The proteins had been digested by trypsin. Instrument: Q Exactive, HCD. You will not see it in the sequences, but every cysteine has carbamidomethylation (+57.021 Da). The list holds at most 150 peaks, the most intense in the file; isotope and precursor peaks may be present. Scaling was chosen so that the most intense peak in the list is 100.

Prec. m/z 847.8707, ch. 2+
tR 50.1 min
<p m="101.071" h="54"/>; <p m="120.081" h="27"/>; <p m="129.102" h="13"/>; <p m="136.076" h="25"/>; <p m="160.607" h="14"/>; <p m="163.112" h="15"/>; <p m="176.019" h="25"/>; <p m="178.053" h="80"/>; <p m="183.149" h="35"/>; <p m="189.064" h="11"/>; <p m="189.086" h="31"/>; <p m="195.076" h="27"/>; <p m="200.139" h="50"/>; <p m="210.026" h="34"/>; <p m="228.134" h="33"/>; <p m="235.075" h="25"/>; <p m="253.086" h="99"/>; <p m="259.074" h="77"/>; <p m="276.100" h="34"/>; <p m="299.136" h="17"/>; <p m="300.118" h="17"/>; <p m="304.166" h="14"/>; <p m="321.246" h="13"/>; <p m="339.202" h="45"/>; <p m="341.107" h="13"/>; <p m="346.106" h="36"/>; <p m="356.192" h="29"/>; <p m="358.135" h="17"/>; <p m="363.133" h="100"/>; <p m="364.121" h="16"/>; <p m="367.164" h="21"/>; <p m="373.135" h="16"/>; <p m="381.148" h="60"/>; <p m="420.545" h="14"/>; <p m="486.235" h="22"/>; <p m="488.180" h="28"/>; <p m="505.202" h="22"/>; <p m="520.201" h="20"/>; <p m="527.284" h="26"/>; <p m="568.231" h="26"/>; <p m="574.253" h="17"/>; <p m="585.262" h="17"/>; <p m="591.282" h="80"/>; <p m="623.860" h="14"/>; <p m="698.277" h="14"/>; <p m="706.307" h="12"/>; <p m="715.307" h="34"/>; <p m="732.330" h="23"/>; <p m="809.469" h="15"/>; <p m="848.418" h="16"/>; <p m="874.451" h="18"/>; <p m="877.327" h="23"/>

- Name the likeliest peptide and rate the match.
  NLQDNFQEDPIQM[+15.9949]S
Confidence: very strong

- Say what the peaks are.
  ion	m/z
imm(Q)	101.071
imm(F)	120.081
y2-CH4SO	189.086
a2	200.139
b2	228.134
y2-H2O	235.075
y2	253.086
int QM[+15.9949]	276.100
int PIQ	339.202
b3	356.192
int QDN	358.135
y3-H2O	363.133
y3-NH3	364.121
int QED	373.135
y3	381.148
int PIQM[+15.9949]	486.235
int QDNF	505.202
int FQED	520.201
y5-CH4SO	527.284
b5-NH3	568.231
y5-NH3	574.253
b5	585.262
y5	591.282
y6	706.307
b6-NH3	715.307
b6	732.330

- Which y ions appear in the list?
  y2, y3, y5 and y6.

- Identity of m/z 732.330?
  m/z 732.330 is labelled b6, which refers to the first 6 residues (NLQDNF), charge 1+.

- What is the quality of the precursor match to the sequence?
  The deviation from the calculated m/z of 847.8700 is +0.9 ppm.

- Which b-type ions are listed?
  b2, b3, b5 and b6.